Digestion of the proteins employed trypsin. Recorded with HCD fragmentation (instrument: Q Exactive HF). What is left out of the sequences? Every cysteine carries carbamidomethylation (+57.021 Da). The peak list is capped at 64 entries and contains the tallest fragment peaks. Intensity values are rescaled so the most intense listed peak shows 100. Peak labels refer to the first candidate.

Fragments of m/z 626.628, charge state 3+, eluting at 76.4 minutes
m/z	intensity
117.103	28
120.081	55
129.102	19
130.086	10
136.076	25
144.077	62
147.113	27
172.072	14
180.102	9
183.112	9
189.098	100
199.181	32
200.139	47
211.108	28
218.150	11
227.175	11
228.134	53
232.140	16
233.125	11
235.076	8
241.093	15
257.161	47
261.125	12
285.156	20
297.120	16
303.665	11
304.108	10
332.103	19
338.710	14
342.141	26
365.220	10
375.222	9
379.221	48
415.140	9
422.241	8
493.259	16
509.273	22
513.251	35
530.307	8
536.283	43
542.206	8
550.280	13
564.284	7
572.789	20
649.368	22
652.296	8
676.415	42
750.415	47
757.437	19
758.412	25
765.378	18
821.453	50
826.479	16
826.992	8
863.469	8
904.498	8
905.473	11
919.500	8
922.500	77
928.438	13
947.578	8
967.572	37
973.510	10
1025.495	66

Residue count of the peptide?
The peptide is 17 residues long.

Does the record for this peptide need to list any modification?
None.

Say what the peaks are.
147.113 y1 +K; 218.150 y2 +A; 365.220 y3 +F; 183.112 y3++; 536.283 y5 +GN; 649.368 y6 +L; 750.415 y7 +T; 821.453 y8 +A; 922.500 y9 +T; 129.102 y1-H2O; 130.086 y1-NH3; 200.139 y2-H2O; 904.498 y9-H2O; 905.473 y9-NH3; 285.156 int. LGN; 120.081 immonium F; 136.076 immonium Y

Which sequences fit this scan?
CYTSARGCTATLGNFAK
Confidence: 0.99

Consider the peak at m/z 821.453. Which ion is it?
At m/z 821.453: y8, corresponding to the last 8 residues (ATLGNFAK), charge 1+.